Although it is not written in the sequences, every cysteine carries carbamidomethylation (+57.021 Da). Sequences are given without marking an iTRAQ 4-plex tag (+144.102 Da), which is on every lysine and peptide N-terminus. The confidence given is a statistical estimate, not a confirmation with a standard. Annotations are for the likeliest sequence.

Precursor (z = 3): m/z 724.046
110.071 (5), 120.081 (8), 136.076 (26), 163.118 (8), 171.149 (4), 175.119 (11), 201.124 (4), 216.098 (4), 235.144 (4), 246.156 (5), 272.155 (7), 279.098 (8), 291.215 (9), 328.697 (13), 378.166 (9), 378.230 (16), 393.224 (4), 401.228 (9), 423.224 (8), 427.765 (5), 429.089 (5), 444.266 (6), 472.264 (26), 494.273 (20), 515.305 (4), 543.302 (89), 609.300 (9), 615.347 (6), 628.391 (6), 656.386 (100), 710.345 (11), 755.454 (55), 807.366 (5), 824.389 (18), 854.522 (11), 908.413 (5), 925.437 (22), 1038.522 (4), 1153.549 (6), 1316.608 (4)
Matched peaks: 656.39 -> b6, 543.30 -> b5, 755.45 -> b7, 136.08 -> immonium Y, 472.26 -> b4, 925.44 -> y8, 494.27 -> y4, 824.39 -> y7, 710.35 -> y6, 854.52 -> b8, 175.12 -> y1, 378.17 -> int(VYD), 609.30 -> y5, 401.23 -> b3, 279.10 -> int(YD), 120.08 -> immonium F, 1153.55 -> y10, 444.27 -> a4, 628.39 -> a6, 807.37 -> y7-NH3, 908.41 -> y8-NH3, 246.16 -> y2, 1038.52 -> y9, 1316.61 -> y11, 393.22 -> y3, 515.31 -> a5, 216.10 -> int(TN)
Best hit: GAQAAIVVYDITNTDTFAR
Match confidence: 99%
Could also be: nothing close
Modifications: only the fixed ones
Monoisotopic mass: 2169.1188 Da
Explained intensity: 84%
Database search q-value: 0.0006
Measured neutral mass: 2169.116 Da

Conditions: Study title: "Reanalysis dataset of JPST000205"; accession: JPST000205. Organism of origin: Homo sapiens. Recorded for this sample: strain: HCT116; material: cells; health: colorectal cancer; itraq mix: metastatic clone (116, 117) vs non-metastatic parent clone (114, 115). The proteins had been digested by trypsin. Instrument of acquisition: LTQ Orbitrap Velos.